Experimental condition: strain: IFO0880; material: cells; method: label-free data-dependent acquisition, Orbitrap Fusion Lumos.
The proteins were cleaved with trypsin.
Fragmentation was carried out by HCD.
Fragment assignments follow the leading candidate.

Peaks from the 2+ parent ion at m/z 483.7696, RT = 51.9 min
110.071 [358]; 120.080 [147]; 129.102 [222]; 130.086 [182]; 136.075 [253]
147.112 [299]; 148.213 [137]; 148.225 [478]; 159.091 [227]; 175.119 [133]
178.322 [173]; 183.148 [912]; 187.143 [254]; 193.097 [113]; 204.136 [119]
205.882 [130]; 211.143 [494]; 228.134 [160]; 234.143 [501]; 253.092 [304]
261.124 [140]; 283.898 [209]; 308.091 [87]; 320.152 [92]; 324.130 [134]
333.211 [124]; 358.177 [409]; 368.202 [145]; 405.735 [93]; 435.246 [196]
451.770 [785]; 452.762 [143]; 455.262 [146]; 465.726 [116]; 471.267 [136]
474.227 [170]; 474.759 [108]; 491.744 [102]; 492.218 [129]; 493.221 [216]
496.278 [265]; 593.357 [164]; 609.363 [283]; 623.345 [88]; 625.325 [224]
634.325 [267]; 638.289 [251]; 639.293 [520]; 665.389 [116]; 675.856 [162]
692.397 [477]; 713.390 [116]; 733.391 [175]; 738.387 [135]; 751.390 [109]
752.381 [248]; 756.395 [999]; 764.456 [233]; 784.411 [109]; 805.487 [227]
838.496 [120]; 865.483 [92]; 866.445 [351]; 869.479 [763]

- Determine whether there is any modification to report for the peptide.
  Modified: yes (oxidation on M3).

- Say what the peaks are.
  147.112 -> y1; 234.143 -> y2; 333.211 -> y3; 496.278 -> y4; 609.363 -> y5; 756.395 -> y6; 869.479 -> y7; 435.246 -> y7++; 211.143 -> b2; 358.177 -> b3; 471.267 -> b4; 634.325 -> b5; 733.391 -> b6; 129.102 -> y1-H2O; 130.086 -> y1-NH3; 692.397 -> y6-CH4SO; 738.387 -> y6-H2O; 183.148 -> a2; 451.770 -> p-CH4SO++; 474.759 -> p-H2O++; 261.124 -> LM(ox) internal; 136.075 -> imm. Y

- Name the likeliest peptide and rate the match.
  PLM(ox)LYVSK
Probability: 0.99

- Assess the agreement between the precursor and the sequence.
  Theoretical m/z 483.7701; mass error -1.0 ppm.

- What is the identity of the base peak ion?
  That's y6 at m/z 756.395, in other words the last 6 residues (MLYVSK), charge 1+.